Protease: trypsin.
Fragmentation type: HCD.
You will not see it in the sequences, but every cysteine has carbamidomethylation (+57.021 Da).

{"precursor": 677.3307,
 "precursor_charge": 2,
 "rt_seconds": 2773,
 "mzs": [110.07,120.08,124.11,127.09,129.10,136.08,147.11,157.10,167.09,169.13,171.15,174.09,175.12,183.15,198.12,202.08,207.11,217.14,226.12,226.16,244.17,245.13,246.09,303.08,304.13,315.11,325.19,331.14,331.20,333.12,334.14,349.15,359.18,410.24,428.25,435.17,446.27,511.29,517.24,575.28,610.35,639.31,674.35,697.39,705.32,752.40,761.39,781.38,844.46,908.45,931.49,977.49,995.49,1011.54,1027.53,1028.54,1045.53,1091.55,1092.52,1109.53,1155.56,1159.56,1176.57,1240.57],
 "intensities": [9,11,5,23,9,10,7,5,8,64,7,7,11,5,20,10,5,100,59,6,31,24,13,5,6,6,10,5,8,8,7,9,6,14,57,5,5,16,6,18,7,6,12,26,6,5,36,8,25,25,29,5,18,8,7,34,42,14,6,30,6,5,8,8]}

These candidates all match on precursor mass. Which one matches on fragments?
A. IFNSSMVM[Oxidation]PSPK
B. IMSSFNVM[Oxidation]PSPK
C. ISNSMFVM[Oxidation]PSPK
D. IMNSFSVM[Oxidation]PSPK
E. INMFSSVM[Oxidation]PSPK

Selected: D, IMNSFSVM[Oxidation]PSPK. Matched b and y ions: 7 for A, 9 for B, 7 for C, 13 for D and 10 for E.

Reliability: secure
Matched peaks: y1 at 147.11, y2 at 244.17, y3 at 331.20, y4 at 428.25, y5 at 575.28, y6 at 674.35, y7 at 761.39, y8 at 908.45, y9 at 995.49, y10 at 1109.53, y11 at 1240.57, b2 at 245.13, b3 at 359.18, y1-H2O at 129.10, y2-H2O at 226.16, y4-H2O at 410.24, y5-CH4SO at 511.29, y6-CH4SO at 610.35, y7-CH4SO at 697.39, y8-CH4SO at 844.46, y9-CH4SO at 931.49, y10-CH4SO at 1045.53, y11-CH4SO at 1176.57, a2 at 217.14, NS-CO internal at 174.09, NS internal at 202.08, MN internal at 246.09, MNS-H2O internal at 315.11, NSF-H2O internal at 331.14, MNS internal at 333.12, SVM[Oxidation] internal at 334.14, NSF internal at 349.15, imm F at 120.08